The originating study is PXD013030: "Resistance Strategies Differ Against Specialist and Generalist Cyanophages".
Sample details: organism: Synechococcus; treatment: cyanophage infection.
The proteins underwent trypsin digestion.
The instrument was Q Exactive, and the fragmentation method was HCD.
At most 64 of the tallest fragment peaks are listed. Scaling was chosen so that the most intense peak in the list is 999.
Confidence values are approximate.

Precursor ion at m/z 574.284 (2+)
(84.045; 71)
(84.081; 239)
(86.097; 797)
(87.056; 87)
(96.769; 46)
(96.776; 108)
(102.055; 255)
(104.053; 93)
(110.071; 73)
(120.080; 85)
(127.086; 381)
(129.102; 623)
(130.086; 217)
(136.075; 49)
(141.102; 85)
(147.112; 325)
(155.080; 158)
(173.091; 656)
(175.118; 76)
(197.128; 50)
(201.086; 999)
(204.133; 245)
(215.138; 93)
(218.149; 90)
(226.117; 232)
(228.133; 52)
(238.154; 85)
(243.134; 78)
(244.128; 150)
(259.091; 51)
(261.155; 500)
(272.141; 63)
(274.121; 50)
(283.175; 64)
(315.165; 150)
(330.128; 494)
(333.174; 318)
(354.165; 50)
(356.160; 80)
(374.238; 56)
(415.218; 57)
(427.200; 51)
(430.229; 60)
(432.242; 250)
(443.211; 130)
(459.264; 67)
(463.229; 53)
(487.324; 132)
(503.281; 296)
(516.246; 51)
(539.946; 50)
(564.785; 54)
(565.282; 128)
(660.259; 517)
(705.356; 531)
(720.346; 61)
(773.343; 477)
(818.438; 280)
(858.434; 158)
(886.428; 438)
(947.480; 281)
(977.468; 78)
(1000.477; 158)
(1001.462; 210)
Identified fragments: y1+ +K 147.112 | y2+ +E[+57.0215] 333.174 | y3+ +V 432.242 | y4+ +A 503.281 | y6+ +MA 705.356 | y7+ +L 818.438 | y8+ +E 947.480 | b2+ +AE 201.086 | b3+ +E 330.128 | b4+ +L 443.211 | b9+ 1001.462 | y1-H2O+ 129.102 | y1-NH3+ 130.086 | y2-H2O+ 315.165 | y3-NH3+ 415.218 | a2+ 173.091 | precursor-H2O++ 565.282 | internal EL-CO 215.138 | internal EL 243.134 | internal EE 259.091 | internal MAA 274.121 | imm. E-H2O 84.045 | imm. K-NH3 84.081 | imm. L/I 86.097 | imm. E 102.055 | imm. M 104.053
Hits:
1. AEELMAAVE[+57.0215]K [probable, 90%]
Modifications: carbamidomethylation on E9
Monoisotopic mass: 1146.5591 Da
Bond coverage: 7 of 9
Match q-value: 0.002
Observed mass: 1146.553 Da
Stretches of unproven order: A1-E2, M5-A6